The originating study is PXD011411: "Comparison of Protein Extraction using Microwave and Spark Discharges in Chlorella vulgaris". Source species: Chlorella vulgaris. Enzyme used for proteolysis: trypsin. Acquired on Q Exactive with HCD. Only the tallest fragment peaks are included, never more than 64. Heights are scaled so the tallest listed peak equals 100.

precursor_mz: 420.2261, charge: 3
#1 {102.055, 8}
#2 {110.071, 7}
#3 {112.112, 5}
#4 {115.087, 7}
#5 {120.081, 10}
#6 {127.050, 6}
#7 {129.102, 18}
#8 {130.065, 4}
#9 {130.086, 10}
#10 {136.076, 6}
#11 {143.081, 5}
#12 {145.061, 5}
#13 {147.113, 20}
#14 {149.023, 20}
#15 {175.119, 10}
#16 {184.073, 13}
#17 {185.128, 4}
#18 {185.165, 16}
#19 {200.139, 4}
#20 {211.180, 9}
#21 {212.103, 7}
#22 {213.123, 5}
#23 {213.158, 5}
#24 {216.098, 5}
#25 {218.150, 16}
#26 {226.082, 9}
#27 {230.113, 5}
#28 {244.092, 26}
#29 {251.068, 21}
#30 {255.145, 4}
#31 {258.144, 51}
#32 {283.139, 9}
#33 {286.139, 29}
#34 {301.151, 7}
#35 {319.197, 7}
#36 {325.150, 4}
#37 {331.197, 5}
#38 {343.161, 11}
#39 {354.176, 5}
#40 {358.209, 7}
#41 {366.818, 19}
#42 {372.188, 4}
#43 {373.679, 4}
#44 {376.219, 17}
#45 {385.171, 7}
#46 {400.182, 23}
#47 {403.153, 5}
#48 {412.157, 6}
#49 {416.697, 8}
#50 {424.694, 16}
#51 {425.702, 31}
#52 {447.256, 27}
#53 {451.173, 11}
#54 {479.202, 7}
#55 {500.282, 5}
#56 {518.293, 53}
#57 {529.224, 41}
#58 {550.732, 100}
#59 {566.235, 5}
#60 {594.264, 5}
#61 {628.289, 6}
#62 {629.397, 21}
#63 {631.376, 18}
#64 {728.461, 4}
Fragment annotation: 147.113 -> y1 | 218.150 -> y2 | 319.197 -> y3 | 376.219 -> y4 | 447.256 -> y5 | 518.293 -> y6 | 631.376 -> y7 | 286.139 -> b2 | 400.182 -> b3 | 529.224 -> b4 | 628.289 -> b5 | 129.102 -> y1-18 | 130.086 -> y1-17 | 200.139 -> y2-18 | 358.209 -> y4-18 | 500.282 -> y6-18 | 145.061 -> a1 | 258.144 -> a2 | 372.188 -> a3 | 212.103 -> AGT-18 internal | 230.113 -> AGT internal | 301.151 -> AAGT internal | 325.150 -> NEV-18 internal | 343.161 -> NEV internal | 102.055 -> immonium E
Hits:
* (cam)-DINEVIAAGTAK, probability 70%